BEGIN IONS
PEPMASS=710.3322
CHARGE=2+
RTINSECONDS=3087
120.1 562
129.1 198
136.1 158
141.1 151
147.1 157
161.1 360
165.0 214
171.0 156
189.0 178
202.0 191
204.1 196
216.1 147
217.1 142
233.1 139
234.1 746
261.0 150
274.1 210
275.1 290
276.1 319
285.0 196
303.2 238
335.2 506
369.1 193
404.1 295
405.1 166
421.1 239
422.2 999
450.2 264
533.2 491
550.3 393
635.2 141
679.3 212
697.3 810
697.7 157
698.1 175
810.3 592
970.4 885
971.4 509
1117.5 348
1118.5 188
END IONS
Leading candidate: TSNFC(cam)LFQSTSK
Probability: 99%
Modifications: carbamidomethylation on C5
Monoisotopic mass: 1418.6500 Da
Error: -0.1 ppm
Matched intensity: 77%
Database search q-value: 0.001
Precursor neutral mass: 1418.650 Da
Order not fixed by the main ion series: T1-S2
Identified fragments: {"y1": 147.1, "y2": 234.1, "y3": 335.2, "y4": 422.2, "y5": 550.3, "y6": 697.3, "y7": 810.3, "y8": 970.4, "y9": 1117.5, "b2": 189.0, "b3": 303.2, "b4": 450.2, "y1-H2O": 129.1, "y2-H2O": 216.1, "y4-H2O": 404.1, "y5-NH3": 533.2, "y6-H2O": 679.3, "b2-H2O": 171.0, "b3-H2O": 285.0, "a2": 161.1, "a3": 275.1, "Imm-F": 120.1, "y8 M+1": 971.4, "y9 M+1": 1118.5}

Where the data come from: Digestion protease: trypsin. Ions fragmented via HCD. The fragment scans are low resolution (about ±0.5 m/z).